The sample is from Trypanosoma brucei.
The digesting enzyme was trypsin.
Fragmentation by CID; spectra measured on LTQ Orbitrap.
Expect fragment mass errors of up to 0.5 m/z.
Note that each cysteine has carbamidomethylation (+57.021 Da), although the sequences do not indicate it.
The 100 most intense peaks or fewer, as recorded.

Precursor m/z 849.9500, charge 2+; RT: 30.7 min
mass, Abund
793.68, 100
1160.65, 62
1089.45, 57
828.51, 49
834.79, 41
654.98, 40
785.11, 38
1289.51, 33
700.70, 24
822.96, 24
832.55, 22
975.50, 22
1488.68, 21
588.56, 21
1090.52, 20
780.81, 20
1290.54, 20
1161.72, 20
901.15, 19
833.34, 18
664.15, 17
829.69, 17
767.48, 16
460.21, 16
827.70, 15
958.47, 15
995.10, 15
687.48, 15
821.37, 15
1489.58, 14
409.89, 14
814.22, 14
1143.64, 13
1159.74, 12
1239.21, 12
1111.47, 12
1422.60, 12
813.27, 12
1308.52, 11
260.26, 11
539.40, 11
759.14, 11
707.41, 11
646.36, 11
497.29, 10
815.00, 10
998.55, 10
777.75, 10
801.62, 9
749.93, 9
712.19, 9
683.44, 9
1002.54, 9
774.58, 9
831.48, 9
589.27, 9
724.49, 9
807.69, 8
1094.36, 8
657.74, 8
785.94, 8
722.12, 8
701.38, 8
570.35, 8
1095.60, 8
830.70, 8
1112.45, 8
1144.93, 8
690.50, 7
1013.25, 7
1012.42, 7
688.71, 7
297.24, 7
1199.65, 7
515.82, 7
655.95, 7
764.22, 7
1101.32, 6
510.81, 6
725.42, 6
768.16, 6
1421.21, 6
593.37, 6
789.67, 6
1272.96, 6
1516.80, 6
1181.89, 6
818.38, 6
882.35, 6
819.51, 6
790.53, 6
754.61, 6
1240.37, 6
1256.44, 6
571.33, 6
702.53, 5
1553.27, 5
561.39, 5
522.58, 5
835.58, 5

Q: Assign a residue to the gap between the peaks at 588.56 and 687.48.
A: Observed difference: 98.92. Matching residue: valine (V). Residue mass: 99.07.

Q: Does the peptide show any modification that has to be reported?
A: The answer is no.

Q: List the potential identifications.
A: LPAQEANQCVQSILK
ID confidence: firm, 99%

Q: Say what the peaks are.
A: 260.26 [y_2], 460.21 [y_4], 539.40 [b_5], 570.35 [y_5-H2O], 588.56 [y_5], 593.37 [b_6-NH3], 687.48 [y_6], 707.41 [b_7-NH3], 724.49 [b_7], 793.68 [y_14^2], 958.47 [y_8-NH3], 975.50 [y_8], 1012.42 [b_9], 1089.45 [y_9], 1090.52 [y_9 isotope], 1094.36 [b_10-NH3], 1111.47 [b_10], 1112.45 [b_10 isotope], 1160.65 [y_10], 1161.72 [y_10 isotope], 1289.51 [y_11], 1290.54 [y_11 isotope], 1308.52 [b_12-H2O], 1422.60 [b_13-NH3], 1488.68 [y_13], 1489.58 [y_13 isotope]

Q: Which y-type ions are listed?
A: y2, y4, y5, y6, y8, y9, y10, y11, y13 and y14.